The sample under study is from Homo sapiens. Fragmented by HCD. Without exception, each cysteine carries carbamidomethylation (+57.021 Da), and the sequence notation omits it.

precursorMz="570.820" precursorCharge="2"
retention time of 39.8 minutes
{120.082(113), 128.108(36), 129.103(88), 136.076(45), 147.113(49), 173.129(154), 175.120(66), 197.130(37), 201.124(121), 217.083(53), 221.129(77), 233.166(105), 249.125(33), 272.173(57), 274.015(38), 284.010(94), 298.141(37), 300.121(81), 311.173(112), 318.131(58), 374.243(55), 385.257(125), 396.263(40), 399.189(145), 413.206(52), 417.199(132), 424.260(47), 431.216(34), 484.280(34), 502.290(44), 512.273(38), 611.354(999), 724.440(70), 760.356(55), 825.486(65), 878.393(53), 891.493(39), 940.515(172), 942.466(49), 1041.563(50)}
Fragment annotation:
- a2, 173.129
- y1, 175.120
- b2, 201.124
- TD internal, 217.083
- b3-H2O, 298.141
- TDT-H2O internal, 300.121
- TDT internal, 318.131
- y3, 385.257
- b4-H2O, 399.189
- b4, 417.199
- TDTI internal, 431.216
- b5-H2O, 512.273
- y5, 611.354
- y6, 724.440
- y7, 825.486
- y8, 940.515
- y9, 1041.563
First choice: VTDTIPEPLR (prob. 0.99)
Modifications: none
Chemical formula: C50H85N13O17
Calculated mass: 1139.6186 Da
Organism: Homo sapiens
Neutral mass: 1139.625 Da